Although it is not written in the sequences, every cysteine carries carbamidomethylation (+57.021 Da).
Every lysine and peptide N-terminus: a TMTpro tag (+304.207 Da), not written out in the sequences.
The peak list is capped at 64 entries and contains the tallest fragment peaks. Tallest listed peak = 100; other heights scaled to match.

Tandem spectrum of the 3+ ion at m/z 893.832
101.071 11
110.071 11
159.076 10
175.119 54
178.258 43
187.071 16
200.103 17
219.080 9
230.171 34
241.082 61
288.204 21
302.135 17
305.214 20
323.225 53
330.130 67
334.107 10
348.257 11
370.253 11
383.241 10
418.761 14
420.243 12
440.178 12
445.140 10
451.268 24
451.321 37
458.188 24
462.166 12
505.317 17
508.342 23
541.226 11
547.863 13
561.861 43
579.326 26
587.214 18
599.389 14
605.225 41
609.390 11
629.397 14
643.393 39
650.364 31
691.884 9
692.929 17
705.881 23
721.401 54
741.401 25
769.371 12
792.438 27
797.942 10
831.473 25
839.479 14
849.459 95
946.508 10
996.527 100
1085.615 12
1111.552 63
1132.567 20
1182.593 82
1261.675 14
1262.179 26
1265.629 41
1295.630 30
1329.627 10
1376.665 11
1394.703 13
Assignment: KGNTLYVYGEDMTPTLLR - almost certain
Molecular formula: C108[13C]14H197N25[15N]4O35S; Calculated monoisotopic mass: 2678.4599 Da; Intensity explained: 19%; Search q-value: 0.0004; Organism: Mus musculus; Precursor neutral mass: 2678.474 Da; Order taken from the database: K1-T4, G9-E10, M12-T13, P14-L16
Labelled peaks:
175.119  y1
288.204  y2
599.389  y5
831.473  y7
946.508  y8
1132.567  y10
1295.630  y11
1394.703  y12
505.317  b4^2
561.861  b5^2
643.393  b6^2
692.929  b7^2
305.214  cleaved tag

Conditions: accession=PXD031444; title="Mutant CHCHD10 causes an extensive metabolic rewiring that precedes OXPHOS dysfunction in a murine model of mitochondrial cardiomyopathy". Sample origin: Mus musculus. Sample conditions: material: heart. Protease: trypsin. The instrument was Orbitrap Fusion Lumos, and the fragmentation method was HCD.